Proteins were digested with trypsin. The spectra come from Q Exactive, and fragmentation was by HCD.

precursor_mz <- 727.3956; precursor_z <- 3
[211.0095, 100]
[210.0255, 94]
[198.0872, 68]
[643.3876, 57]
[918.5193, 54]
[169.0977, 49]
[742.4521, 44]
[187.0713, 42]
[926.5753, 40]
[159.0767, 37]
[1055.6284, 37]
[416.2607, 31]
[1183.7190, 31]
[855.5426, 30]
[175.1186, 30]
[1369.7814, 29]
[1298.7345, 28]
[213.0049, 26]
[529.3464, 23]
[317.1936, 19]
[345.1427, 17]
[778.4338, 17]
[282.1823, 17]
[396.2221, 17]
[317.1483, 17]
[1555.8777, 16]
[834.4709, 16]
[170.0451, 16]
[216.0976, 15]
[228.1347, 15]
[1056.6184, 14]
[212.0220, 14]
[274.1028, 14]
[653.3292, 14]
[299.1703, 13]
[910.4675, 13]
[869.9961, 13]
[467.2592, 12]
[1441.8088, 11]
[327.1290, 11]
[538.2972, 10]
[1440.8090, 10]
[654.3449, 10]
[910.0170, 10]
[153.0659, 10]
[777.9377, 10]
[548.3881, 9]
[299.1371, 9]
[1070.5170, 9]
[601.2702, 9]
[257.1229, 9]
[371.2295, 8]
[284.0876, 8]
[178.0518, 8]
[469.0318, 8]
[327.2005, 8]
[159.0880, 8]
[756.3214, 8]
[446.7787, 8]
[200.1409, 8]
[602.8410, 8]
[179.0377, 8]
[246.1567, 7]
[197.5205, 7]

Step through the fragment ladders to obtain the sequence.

The neutral mass is 2179.165 Da for the 3+ precursor at m/z 727.3956.

With water plus a proton (19.018) as the starting point, the y ladder from the C-terminus reads:
y1 175.1186: +156.1008 = R
y2 246.1567: +71.0381 = A
y3 317.1936: +71.0369 = A
y4 416.2607: +99.0671 = V
y5 529.3464: +113.0857 = L/I
y6 643.3876: +114.0412 = N
y7 742.4521: +99.0645 = V
y8 855.5426: +113.0905 = L/I
y9 926.5753: +71.0327 = A
y10 1055.6284: +129.0531 = E
y11 1183.7190: +128.0906 = K
y12 1298.7345: +115.0155 = D
y13 1369.7814: +71.0469 = A
y14 1440.8090: +71.0276 = A
Last y ion to whole peptide (MH+): 739.36 = an open gap

b series, N-terminal end first, starting from the mass of a proton (1.007):
b2 159.0767: +158.0694 = a gap, perhaps A + S, or G + T
b3 216.0976: +57.0209 = G
b4 345.1427: +129.0451 = E

Given the precursor mass, the b ion at 345.1427 and the y ion at 1440.8090 break bonds that are 395.23 apart: an open gap

Combined: (158.0694 Da)GE(395.23 Da)AADKEALVNLVAAR. These steps give only the mass of each gap. I and L are not distinguished.

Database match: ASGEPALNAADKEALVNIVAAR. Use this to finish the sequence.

158.0694 = AS (calculated 158.069)
395.23 = PALN (calculated 395.217)
Its calculated mass is 2179.160 Da, and the precursor gives 2179.165.

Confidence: very strong, 99%
Ion assignments: y1 = 175.1186, y2 = 246.1567, y3 = 317.1936, y4 = 416.2607, y5 = 529.3464, y6 = 643.3876, y7 = 742.4521, y8 = 855.5426, y9 = 926.5753, y10 = 1055.6284, y11 = 1183.7190, y12 = 1298.7345, y13 = 1369.7814, y14 = 1440.8090, y15(2+) = 777.9377, y16(2+) = 834.4709, y17(2+) = 869.9961, y18(2+) = 918.5193, b2 = 159.0767, b3 = 216.0976, b4 = 345.1427, y18-17(2+) = 910.0170, b3-18 = 198.0872, b4-18 = 327.1290, a4 = 317.1483, int. PA = 169.0977, int. GE = 187.0713, int. LN-28 = 200.1409, int. LN = 228.1347, int. NAA = 257.1229, int. SGE = 274.1028, int. PAL = 282.1823, int. ALN = 299.1703, int. LVN = 327.2005, int. PALN = 396.2221, int. PALNA = 467.2592, int. PALNAA = 538.2972, y15(2+) isotope = 778.4338, y14 isotope = 1441.8088